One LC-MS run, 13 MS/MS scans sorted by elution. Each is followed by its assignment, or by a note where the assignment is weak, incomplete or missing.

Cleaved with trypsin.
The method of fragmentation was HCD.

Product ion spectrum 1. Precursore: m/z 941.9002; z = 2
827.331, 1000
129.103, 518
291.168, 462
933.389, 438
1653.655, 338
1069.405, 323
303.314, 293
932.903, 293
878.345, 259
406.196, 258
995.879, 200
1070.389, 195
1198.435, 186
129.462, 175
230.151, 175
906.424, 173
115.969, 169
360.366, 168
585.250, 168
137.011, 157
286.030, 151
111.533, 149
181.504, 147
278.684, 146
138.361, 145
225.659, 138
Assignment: KTPTQEEGC(+57.02)NC(+57.02)ATDSGK
ID confidence: 90%
Error: +1.4 ppm
Peak identities: 827.331 is y15^2+; 129.103 is y1-H2O; 291.168 is y3; 933.389 is precursor-NH3^2+; 1653.655 is y15; 1069.405 is y10; 932.903 is precursor-H2O^2+; 406.196 is y4; 1198.435 is y11; 230.151 is b2; 585.250 is internal PTQEE

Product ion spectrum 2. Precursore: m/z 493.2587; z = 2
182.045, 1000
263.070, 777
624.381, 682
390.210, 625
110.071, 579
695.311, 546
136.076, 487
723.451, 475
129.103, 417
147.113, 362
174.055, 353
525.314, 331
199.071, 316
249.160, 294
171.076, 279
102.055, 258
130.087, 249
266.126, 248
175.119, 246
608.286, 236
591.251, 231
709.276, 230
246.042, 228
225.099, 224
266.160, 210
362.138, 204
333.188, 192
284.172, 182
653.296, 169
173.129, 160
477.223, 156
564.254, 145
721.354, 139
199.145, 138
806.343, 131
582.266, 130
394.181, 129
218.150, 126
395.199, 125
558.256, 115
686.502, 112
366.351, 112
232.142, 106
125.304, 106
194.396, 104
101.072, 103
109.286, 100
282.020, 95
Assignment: DM(+15.99)VVLQHK
ID confidence: 99%
Error: -3.5 ppm
Peak identities: 263.070 is b2; 624.381 is y5; 110.071 is imm(H); 723.451 is y6; 129.103 is y1-H2O; 147.113 is y1; 525.314 is y4; 199.071 is b2-CH4SO; 130.087 is y1-NH3; 266.160 is y2-H2O; 362.138 is b3; 284.172 is y2; 101.072 is imm(Q)

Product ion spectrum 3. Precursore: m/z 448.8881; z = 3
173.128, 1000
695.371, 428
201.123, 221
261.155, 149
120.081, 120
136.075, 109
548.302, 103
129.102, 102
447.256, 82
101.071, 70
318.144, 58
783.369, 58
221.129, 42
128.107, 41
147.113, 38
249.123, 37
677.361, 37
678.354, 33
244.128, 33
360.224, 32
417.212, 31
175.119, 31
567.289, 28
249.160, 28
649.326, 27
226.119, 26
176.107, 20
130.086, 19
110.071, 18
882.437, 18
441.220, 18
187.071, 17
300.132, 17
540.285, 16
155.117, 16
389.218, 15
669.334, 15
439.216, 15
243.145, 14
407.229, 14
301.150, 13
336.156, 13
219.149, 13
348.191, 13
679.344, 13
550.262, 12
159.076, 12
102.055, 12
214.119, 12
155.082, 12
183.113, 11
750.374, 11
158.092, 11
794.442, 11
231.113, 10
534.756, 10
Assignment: LYGEVNEVHER
ID confidence: 90%
Error: -3.3 ppm
Peak identities: 136.075 is imm(Y); 783.369 is y6; 175.119 is y1; 249.160 is a2; 110.071 is imm(H); 882.437 is y7; 441.220 is y3; 540.285 is y4; 669.334 is y5; 102.055 is imm(E); 158.092 is y1-NH3; 534.756 is y9^2+

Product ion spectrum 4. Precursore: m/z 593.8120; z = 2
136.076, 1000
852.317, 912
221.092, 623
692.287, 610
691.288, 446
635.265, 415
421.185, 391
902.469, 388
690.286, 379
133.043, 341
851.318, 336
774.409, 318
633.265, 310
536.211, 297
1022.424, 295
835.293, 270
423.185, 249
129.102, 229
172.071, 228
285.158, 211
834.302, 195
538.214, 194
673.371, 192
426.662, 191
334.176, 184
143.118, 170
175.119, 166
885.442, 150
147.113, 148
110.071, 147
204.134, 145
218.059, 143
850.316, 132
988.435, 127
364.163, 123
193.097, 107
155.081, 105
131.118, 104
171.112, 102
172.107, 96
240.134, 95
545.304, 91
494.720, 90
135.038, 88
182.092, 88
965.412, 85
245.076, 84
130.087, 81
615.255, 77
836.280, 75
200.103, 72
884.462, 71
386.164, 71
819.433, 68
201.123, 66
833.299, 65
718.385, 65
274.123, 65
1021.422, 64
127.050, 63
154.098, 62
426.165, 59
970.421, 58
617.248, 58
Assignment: NGIQTGAGVVDR
ID confidence: 90%
Error: -0.6 ppm
Peak identities: 902.469 is y9; 774.409 is y8; 172.071 is b2; 285.158 is b3; 175.119 is y1; 885.442 is y9-NH3; 545.304 is y5; 884.462 is y9-H2O

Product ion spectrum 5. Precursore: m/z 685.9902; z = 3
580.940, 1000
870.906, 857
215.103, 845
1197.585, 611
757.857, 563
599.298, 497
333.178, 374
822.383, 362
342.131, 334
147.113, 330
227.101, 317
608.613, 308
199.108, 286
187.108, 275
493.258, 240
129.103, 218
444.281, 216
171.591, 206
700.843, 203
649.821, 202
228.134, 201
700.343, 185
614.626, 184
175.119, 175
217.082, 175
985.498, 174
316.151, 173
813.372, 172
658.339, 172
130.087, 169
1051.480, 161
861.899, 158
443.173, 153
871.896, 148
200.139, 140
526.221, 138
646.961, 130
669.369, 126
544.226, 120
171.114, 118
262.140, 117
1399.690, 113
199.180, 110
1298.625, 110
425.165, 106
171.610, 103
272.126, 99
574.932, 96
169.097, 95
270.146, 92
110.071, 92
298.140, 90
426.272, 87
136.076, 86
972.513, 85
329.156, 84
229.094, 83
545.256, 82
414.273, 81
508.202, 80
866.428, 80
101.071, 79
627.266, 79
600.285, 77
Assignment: VDTPEDTTPDNGRLPDADK
ID confidence: 99%
Error: +4.6 ppm
Peak identities: 580.940 is y16^3+; 870.906 is y16^2+; 215.103 is b2; 1197.585 is y11; 757.857 is y14^2+; 599.298 is y11^2+; 333.178 is y3; 822.383 is y15^2+; 342.131 is internal PED; 147.113 is y1; 227.101 is internal PE; 199.108 is internal TP; 187.108 is a2; 493.258 is y9^2+; 129.103 is y1-H2O; 700.843 is y13^2+ 13C; 649.821 is y12^2+; 700.343 is y13^2+; 614.626 is y17^3+; 217.082 is internal DT; 985.498 is y9; 316.151 is b3; 813.372 is y15-H2O^2+; 658.339 is y6; 130.087 is y1-NH3; 861.899 is y16-H2O^2+; 544.226 is internal PEDTT; 171.114 is internal TP-CO; 262.140 is y2; 1399.690 is y13; 1298.625 is y12; 298.140 is b3-H2O; 545.256 is y5

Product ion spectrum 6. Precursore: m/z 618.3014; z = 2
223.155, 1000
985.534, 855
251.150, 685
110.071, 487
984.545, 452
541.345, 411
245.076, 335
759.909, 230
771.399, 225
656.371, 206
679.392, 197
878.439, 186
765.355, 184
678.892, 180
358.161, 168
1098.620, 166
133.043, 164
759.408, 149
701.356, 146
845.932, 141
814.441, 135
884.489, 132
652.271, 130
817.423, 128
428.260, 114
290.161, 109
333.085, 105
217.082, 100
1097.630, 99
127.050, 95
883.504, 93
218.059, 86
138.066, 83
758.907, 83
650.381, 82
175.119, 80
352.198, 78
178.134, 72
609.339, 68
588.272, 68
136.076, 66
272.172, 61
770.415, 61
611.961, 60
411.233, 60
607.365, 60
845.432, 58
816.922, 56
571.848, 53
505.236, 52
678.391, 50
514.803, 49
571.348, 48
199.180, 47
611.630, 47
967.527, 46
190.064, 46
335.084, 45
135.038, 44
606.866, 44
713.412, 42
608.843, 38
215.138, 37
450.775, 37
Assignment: DEILLM(+15.99)ENSR
ID confidence: 90%
Error: +1.5 ppm
Peak identities: 245.076 is b2; 878.439 is y7; 765.355 is y6; 358.161 is b3; 701.356 is y6-CH4SO; 814.441 is y7-CH4SO; 652.271 is y5; 217.082 is a2; 175.119 is y1; 588.272 is y5-CH4SO; 505.236 is y4

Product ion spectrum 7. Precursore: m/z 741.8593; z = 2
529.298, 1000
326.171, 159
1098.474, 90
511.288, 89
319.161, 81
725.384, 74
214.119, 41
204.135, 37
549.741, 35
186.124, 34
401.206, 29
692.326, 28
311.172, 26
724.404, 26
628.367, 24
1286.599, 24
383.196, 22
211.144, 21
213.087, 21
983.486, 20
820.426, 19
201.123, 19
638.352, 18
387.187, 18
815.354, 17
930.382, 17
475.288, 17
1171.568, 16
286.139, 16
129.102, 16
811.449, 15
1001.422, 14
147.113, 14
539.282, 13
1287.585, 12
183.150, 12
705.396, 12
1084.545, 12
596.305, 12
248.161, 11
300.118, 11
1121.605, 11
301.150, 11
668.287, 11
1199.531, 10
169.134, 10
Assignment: VPDSTYDMVGGLTK
ID confidence: 90%
Error: -2.1 ppm
Peak identities: 692.326 is y13^2+; 1286.599 is y12; 983.486 is y9; 820.426 is y8; 475.288 is y5; 1171.568 is y11; 129.102 is y1-H2O; 147.113 is y1; 705.396 is y7; 1084.545 is y10; 248.161 is y2; 169.134 is a2

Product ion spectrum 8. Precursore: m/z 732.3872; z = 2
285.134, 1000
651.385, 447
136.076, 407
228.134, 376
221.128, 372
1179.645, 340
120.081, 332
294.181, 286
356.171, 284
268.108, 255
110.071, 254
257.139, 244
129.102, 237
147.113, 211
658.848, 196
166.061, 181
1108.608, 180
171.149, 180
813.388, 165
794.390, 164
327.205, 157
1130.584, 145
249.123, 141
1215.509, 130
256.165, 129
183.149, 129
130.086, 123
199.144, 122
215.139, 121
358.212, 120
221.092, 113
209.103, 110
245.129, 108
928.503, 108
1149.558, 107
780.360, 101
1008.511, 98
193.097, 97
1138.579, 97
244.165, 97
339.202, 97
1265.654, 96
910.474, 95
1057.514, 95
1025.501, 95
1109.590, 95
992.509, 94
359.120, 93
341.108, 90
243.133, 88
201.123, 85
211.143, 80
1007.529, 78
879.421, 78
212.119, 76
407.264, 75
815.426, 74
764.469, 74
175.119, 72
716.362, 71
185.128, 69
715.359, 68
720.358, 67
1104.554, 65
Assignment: FHATNELPFLFK
ID confidence: 99%
Error: -0.7 ppm
Peak identities: 285.134 is b2; 651.385 is y5; 1179.645 is y10; 120.081 is imm(F); 294.181 is y2; 356.171 is b3; 110.071 is imm(H); 257.139 is a2; 129.102 is y1-H2O; 147.113 is y1; 658.848 is y11^2+; 1108.608 is y9; 813.388 is b7; 183.149 is internal LP-CO; 130.086 is y1-NH3; 215.139 is internal EL-CO; 358.212 is internal LPF; 209.103 is internal HA; 245.129 is internal PF; 1057.514 is b9; 243.133 is internal EL; 211.143 is internal LP; 407.264 is y3; 764.469 is y6

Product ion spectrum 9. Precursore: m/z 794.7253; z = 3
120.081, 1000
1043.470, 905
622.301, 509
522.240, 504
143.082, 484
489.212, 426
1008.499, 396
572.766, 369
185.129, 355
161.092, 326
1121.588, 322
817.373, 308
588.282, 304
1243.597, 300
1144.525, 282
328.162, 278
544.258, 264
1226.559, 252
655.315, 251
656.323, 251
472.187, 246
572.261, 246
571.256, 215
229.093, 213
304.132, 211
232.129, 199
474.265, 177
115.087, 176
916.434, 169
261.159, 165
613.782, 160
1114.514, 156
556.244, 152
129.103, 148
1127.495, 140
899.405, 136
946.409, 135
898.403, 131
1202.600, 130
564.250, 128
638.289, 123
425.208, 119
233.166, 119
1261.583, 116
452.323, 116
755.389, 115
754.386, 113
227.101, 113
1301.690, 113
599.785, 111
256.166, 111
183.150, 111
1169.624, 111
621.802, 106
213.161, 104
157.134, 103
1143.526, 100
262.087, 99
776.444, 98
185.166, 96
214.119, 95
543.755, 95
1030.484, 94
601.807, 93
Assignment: (-17.03)-QAEETQKPIIFAPETYQYDK
ID confidence: 90%
Error: +4.8 ppm
Peak identities: 120.081 is imm(F); 1043.470 is y8; 522.240 is y8^2+; 1008.499 is b9; 1121.588 is b10; 817.373 is y6; 1114.514 is y9; 556.244 is internal TYQY; 129.103 is y1-H2O; 946.409 is y7; 425.208 is y3; 1261.583 is y10; 452.323 is internal KPII

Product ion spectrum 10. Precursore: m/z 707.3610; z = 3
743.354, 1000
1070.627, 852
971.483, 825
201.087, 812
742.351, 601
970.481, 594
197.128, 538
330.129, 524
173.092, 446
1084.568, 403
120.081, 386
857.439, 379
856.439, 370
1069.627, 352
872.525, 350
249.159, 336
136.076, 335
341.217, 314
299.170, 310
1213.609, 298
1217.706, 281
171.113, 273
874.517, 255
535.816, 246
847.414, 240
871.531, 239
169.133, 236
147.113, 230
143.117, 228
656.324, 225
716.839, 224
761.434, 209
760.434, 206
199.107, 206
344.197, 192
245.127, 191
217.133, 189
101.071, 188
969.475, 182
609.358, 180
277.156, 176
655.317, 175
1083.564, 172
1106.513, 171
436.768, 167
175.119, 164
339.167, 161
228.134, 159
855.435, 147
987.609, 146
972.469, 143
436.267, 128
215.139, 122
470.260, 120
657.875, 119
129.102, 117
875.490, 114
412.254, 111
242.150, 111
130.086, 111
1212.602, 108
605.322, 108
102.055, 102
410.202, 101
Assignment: GIQIYIPTQC(+57.02)VNQSELEK
ID confidence: 90%
Error: -0.4 ppm
Peak identities: 136.076 is imm(Y); 299.170 is b3; 171.113 is b2; 847.414 is y7; 147.113 is y1; 143.117 is a2; 716.839 is y12^2+; 101.071 is imm(Q); 1106.513 is y9; 129.102 is y1-H2O; 412.254 is b4; 130.086 is y1-NH3; 102.055 is imm(E)

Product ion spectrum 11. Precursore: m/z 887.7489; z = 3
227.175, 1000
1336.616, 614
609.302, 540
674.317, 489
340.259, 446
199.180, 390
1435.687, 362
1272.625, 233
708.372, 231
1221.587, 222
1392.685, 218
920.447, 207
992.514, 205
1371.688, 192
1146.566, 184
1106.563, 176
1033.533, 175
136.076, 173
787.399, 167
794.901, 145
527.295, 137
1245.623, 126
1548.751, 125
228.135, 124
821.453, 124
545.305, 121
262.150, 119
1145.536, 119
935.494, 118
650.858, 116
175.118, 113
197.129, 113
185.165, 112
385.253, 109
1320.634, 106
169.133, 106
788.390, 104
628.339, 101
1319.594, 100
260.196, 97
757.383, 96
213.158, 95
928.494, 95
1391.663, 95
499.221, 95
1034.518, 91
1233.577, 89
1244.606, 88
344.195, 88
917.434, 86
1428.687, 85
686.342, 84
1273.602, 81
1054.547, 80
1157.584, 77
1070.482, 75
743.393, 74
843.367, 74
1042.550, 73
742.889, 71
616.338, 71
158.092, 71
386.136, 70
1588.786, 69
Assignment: NPDVSGC(+57.02)LVQYPATDGSILPPDSMK
ID confidence: 60%
Peak identities: 674.317 is y6; 136.076 is imm(Y); 787.399 is y7; 1233.577 is b11; 1428.687 is y14; 1070.482 is b10; 843.367 is b8

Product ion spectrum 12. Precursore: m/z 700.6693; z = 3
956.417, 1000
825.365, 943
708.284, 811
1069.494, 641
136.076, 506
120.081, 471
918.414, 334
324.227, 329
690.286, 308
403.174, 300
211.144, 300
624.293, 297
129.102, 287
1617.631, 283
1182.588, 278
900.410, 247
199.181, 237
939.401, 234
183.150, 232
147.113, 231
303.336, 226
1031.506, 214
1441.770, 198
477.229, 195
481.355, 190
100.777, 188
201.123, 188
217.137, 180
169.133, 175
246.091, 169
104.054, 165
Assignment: QYDSDVPLLLMNSFNTDK
ID confidence: 90%
Error: -1.0 ppm
Peak identities: 956.417 is y8; 825.365 is y7; 708.284 is b6; 1069.494 is y9; 136.076 is imm(Y); 120.081 is imm(F); 918.414 is b8; 324.227 is internal PLL; 690.286 is b6-H2O; 211.144 is internal PL; 624.293 is y5; 129.102 is y1-H2O; 1182.588 is y10; 900.410 is b8-H2O; 939.401 is y8-NH3; 183.150 is internal PL-CO; 147.113 is y1; 1031.506 is b9; 477.229 is y4; 246.091 is internal MN; 104.054 is imm(M)

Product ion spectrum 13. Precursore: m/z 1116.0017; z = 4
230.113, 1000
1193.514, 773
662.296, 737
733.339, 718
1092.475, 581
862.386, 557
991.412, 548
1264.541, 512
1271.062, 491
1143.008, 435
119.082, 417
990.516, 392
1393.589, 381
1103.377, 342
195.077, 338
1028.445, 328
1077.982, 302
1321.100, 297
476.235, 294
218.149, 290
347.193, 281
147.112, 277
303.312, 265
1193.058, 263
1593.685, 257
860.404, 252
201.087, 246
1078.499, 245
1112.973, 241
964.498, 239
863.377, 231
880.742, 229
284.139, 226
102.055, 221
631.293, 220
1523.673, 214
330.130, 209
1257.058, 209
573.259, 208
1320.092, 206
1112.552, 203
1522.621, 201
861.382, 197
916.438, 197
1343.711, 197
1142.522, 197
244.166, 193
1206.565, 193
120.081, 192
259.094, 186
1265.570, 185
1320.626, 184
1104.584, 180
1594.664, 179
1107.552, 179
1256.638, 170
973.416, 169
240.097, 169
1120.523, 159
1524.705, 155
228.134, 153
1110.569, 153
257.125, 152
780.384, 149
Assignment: TQPWSIM(+15.99)PDLYFYRDPEEVEQQVAEEATTEEAGEEEAK
ID confidence: 98%
Error: -0.6 ppm
Peak identities: 230.113 is b2; 1193.514 is y11; 662.296 is y6; 733.339 is y7; 1092.475 is y10; 862.386 is y8; 991.412 is y9; 1264.541 is y12; 1143.008 is b18^2+; 1393.589 is y13; 1321.100 is b21^2+; 476.235 is y4; 218.149 is y2; 347.193 is y3; 147.112 is y1; 1593.685 is y15; 860.404 is b7; 201.087 is internal AE; 1078.499 is b17^2+; 284.139 is internal PW; 102.055 is imm(E); 631.293 is internal PWSIM(+15.99); 330.130 is internal AEE; 1257.058 is b20^2+; 1522.621 is y14; 120.081 is imm(F); 259.094 is internal EE; 973.416 is y9-H2O; 228.134 is internal QV; 257.125 is internal QQ